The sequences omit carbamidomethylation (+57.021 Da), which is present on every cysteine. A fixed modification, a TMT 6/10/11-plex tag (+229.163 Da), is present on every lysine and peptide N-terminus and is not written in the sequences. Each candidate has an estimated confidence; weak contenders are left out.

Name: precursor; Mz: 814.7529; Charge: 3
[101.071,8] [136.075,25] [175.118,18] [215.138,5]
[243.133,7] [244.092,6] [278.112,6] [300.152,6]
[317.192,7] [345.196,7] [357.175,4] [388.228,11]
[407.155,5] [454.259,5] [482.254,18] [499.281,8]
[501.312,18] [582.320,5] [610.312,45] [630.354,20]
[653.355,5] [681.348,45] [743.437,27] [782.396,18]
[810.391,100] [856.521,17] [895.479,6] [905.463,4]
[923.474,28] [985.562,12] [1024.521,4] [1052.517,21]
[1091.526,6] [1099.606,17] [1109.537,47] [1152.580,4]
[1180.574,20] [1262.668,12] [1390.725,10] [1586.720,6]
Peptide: DHQAELEGAYNELLQ(+0.98)LAAAR, probability 0.99
Mods: deamidation on Q15 | Monoisotopic mass: 2441.2390 Da | Precursor mass error: -0.9 ppm | Matched intensity: 99% | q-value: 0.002 | Protein: Spectrin beta chain (NEMVEDRAFT_v1g165235, A7S1C0) | Position in protein: 584-603 | Species: Nematostella vectensis | Precursor neutral mass: 2441.237 Da | Order taken from the database: none
Fragment assignments:
mz,ion
101.071,imm. Q
136.075,imm. Y
175.118,y1
215.138,internal EL-28
243.133,internal EL
244.092,internal NE
278.112,internal YN
300.152,internal LEG
317.192,y3
345.196,b1
357.175,internal NEL
388.228,y4
407.155,internal YNE
454.259,a2
482.254,b2
501.312,y5
582.320,a3
610.312,b3
630.354,y6
653.355,a4
681.348,b4
743.437,y7
782.396,a5
810.391,b5
856.521,y8
895.479,a6
905.463,b6-18
923.474,b6
985.562,y9
1024.521,a7
1052.517,b7
1091.526,b8-18
1099.606,y10
1109.537,b8
1152.580,a9
1180.574,b9
1262.668,y11
1390.725,y13
1586.720,b12

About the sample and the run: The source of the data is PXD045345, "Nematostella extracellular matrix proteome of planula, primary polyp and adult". The sample was prepared from Nematostella vectensis. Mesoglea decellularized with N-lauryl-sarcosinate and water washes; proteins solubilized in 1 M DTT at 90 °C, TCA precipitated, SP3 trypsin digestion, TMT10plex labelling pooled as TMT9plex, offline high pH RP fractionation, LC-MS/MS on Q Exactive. Conditions of this sample: material: decellularized mesoglea (extracellular matrix). Protein digestion was performed with trypsin. Mass spectrometer: Q Exactive.